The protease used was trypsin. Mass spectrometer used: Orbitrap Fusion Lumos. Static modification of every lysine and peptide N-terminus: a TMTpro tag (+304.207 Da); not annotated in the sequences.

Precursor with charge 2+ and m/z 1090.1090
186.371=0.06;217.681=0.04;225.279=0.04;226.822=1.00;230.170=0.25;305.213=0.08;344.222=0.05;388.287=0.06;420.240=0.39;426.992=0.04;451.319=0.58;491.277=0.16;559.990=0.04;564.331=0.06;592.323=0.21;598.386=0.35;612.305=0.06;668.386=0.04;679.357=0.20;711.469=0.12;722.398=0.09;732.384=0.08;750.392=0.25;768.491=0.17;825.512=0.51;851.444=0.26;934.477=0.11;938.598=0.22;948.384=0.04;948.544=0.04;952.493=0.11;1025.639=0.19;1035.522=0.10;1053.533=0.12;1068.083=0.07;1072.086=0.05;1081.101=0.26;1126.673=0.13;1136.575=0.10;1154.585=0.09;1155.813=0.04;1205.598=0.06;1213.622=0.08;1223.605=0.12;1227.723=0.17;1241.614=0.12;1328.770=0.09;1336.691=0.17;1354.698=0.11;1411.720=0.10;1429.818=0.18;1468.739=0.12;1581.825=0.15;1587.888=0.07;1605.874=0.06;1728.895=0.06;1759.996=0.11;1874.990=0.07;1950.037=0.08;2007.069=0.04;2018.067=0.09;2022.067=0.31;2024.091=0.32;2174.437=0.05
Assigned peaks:
451.319 y1+
598.386 y2+
711.469 y3+
768.491 y4+
825.512 y5+
938.598 y6+
1126.673 y8+
1227.723 y9+
1328.770 y10+
1429.818 y11+
1587.888 y13+
420.240 b1+
491.277 b2+
592.323 b3+
679.357 b4+
750.392 b5+
851.444 b6+
952.493 b7+
1053.533 b8+
1154.585 b9+
1241.614 b10+
1354.698 b11+
1411.720 b12+
1468.739 b13+
1581.825 b14+
1728.895 b15+
732.384 b5-H2O+
934.477 b7-H2O+
1035.522 b8-H2O+
1136.575 b9-H2O+
1223.605 b10-H2O+
1336.691 b11-H2O+
564.331 a3+
722.398 a5+
1213.622 a10+
1081.101 precursor-H2O++
305.213 cleaved tag
Candidate: DATSATTTTSLGGLFK (99%)
Precursor error: +0.2 ppm
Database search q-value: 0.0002
Measured neutral mass: 2178.203 Da
Stretches of unproven order: none